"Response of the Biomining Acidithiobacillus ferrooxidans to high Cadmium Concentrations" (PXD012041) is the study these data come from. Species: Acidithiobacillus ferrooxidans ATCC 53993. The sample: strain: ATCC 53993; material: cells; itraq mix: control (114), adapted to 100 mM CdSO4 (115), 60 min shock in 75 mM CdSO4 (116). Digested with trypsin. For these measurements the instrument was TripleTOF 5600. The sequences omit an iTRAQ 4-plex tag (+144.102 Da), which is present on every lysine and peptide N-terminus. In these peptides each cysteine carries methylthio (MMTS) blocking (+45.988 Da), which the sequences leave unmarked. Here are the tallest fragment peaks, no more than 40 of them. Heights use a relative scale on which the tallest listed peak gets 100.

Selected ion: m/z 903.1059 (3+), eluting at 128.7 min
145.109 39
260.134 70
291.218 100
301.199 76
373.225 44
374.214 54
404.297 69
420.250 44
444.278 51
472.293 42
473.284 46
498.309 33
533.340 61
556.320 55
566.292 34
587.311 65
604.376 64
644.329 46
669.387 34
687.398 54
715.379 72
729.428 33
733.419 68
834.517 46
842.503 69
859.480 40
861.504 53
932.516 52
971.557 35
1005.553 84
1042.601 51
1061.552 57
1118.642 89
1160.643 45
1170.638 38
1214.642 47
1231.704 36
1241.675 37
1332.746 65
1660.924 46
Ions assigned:
- 729.428: y(6)
- 842.503: y(7) +L
- 971.557: y(8) +E
- 1042.601: y(9) +A
- 1170.638: y(10) +Q
- 1241.675: y(11) +A
- 145.109: intact tag
Candidates:
* M[Oxidation]AGHTDQMEYAAAQAELLEQIAR	0.60
* MAGHTDQM[Oxidation]EYAAAQAELLEQIAR	0.25
Localization is not certain.
Protein: ATP synthase epsilon chain (atpC, A0A2W1K0Z9) | Residues: 105-127 | Organism: Acidithiobacillus ferrooxidans | Observed mass: 2706.296 Da